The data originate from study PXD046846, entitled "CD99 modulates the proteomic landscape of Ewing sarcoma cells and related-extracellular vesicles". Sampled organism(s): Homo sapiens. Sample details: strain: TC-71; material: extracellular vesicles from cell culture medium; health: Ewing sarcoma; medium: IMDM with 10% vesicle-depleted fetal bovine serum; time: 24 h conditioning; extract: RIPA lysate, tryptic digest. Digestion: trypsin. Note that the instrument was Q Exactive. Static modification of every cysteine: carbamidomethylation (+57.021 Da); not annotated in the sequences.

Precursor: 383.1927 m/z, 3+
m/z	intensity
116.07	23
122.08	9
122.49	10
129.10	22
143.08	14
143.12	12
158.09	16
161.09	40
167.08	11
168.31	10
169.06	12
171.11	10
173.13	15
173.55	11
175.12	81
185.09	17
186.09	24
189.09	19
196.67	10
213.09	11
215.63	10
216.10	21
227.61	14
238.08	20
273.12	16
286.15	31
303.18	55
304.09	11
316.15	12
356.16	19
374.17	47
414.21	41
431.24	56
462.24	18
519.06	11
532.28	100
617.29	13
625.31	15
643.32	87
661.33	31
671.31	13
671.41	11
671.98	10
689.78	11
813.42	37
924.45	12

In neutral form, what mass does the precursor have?
The calculation (m/z − 1.00728) × 3 returns 1146.556 Da.

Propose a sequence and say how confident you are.
* TSQGLETQQR (confidence 90%)

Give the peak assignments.
internal-GL-CO at 143.12; y1-NH3 at 158.09; a2 at 161.09; internal-GL at 171.11; y1 at 175.12; internal-QG at 186.09; b2 at 189.09; internal-SQ at 216.10; internal-SQG at 273.12; y2-NH3 at 286.15; y2 at 303.18; b4-H2O at 356.16; b4 at 374.17; y3-NH3 at 414.21; y3 at 431.24; y4 at 532.28; y5-H2O at 643.32; y5 at 661.33; y7-H2O at 813.42

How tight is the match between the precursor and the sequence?
The error is -5.8 ppm, given a calculated m/z of 383.1949.

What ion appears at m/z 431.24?
Ion y3 is the peak at m/z 431.24: the last 3 residues (QQR), charge 1+.

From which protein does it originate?
Complement C3 (C3, Q2UVX4, Bos taurus), residues 646 to 655.